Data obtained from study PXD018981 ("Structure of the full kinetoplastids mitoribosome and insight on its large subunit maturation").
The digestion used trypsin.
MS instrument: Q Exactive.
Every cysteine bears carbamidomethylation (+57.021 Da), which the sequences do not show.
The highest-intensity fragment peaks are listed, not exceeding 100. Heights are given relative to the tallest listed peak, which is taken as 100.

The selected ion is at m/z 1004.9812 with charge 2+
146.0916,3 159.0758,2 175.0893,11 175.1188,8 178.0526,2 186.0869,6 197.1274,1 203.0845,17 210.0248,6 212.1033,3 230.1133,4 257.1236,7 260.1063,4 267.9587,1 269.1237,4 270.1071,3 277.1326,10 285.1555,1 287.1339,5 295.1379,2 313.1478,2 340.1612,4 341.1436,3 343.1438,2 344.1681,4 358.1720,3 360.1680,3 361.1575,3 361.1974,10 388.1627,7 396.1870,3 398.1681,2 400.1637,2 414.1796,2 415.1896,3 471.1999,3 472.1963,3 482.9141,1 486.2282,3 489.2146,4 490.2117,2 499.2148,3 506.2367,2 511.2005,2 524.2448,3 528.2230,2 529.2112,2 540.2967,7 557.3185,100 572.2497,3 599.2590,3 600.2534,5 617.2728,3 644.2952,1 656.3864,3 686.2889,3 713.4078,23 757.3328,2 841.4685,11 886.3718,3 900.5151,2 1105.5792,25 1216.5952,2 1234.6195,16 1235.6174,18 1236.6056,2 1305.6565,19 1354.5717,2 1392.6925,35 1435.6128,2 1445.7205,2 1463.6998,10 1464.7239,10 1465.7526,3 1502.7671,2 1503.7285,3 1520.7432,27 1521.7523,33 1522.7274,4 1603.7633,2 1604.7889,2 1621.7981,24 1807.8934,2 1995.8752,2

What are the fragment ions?
175.1188  y_1
361.1974  y_2
557.3185  y_4
656.3864  y_5
713.4078  y_6
841.4685  y_7
1105.5792  y_9
1234.6195  y_10
1305.6565  y_11
1392.6925  y_12
1520.7432  y_14
1621.7981  y_15
203.0845  b_2
260.1063  b_3
388.1627  b_4
489.2146  b_5
617.2728  b_7
344.1681  y_2-NH3
540.2967  y_4-NH3
1445.7205  y_13-H2O
1503.7285  y_14-NH3
471.1999  b_5-H2O
528.2230  b_6-H2O
529.2112  b_6-NH3
599.2590  b_7-H2O
686.2889  b_8-H2O
757.3328  b_9-H2O
886.3718  b_10-H2O
1435.6128  b_15-NH3
175.0893  a_2
360.1680  a_4
159.0758  int(TG)
186.0869  int(GQ)
197.1274  int(VP)
212.1033  int(QT-H2O)
230.1133  int(QT)
257.1236  int(AGQ)
269.1237  int(GQT-H2O)
285.1555  int(QGV)
287.1339  int(GQT)
358.1720  int(AGQT)
1235.6174  y_10 iso1
1521.7523  y_14 iso1

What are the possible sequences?
MAGQTGASAETYQGVPVWR
Conf.: very strong
Close rivals: n/a